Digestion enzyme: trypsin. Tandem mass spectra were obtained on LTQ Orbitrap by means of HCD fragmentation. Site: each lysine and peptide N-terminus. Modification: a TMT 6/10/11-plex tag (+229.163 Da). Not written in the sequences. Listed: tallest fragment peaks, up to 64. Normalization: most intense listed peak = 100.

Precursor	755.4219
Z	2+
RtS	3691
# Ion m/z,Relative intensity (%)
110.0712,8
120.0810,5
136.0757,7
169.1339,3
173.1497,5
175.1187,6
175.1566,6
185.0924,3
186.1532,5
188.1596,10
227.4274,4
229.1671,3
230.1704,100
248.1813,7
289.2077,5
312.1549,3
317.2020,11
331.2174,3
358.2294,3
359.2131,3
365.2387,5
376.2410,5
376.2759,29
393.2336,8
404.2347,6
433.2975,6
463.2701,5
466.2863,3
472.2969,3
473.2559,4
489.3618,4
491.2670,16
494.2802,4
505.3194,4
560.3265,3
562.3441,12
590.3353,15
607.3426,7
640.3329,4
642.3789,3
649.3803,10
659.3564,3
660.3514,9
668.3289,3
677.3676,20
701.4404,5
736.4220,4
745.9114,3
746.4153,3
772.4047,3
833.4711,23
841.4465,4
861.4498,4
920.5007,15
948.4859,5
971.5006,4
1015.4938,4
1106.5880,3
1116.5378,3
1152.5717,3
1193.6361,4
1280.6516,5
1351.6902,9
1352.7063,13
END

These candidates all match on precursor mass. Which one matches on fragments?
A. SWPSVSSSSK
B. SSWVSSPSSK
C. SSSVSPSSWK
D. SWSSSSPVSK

C
The b and y ions that match come to 3 for A, 5 for B, 13 for C and 3 for D.

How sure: almost certain, 99%
Identified fragments: 376.28: y1 | 649.38: y3 | 736.42: y4 | 833.47: y5 | 920.50: y6 | 1193.64: y9 | 317.20: b1 | 404.23: b2 | 491.27: b3 | 590.34: b4 | 677.37: b5 | 861.45: b7 | 948.49: b8 | 473.26: b3-H2O | 659.36: b5-H2O | 289.21: a1 | 376.24: a2 | 463.27: a3 | 746.42: p-H2O^2 | 185.09: int SP | 230.17: tag ion